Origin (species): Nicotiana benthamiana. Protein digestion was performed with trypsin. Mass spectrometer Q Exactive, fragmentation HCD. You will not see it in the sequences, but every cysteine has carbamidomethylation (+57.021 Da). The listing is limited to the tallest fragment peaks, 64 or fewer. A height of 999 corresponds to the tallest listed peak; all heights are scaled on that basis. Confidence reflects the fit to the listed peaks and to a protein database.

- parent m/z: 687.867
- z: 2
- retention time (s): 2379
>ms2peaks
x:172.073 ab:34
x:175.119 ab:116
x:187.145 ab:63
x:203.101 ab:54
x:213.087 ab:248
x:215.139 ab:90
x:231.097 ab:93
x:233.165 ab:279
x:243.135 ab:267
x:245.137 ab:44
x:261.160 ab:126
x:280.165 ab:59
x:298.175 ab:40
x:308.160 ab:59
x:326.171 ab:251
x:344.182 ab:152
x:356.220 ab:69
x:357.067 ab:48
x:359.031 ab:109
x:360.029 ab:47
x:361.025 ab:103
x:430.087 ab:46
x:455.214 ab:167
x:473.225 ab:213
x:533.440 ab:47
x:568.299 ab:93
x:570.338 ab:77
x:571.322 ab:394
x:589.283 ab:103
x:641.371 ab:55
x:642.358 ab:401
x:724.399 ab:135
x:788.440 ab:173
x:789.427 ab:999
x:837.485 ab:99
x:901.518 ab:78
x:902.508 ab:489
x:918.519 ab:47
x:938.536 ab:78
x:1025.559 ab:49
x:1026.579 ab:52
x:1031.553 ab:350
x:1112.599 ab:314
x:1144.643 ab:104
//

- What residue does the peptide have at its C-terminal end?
  Arginine, i.e. R.

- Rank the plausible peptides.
  ETLEIFAPLAN[Deamidated]R
Confidence: 90%

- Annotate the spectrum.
  * 175.119 = y1
* 187.145 = internal TL-CO
* 203.101 = a2
* 213.087 = b2-H2O
* 215.139 = internal TL
* 231.097 = b2
* 233.165 = internal IF-CO
* 243.135 = internal LE
* 261.160 = internal IF
* 326.171 = b3-H2O
* 344.182 = b3
* 356.220 = internal LEI
* 455.214 = b4-H2O
* 473.225 = b4
* 568.299 = b5-H2O
* 571.322 = y5
* 642.358 = y6
* 789.427 = y7
* 902.508 = y8
* 1031.553 = y9
* 1144.643 = y10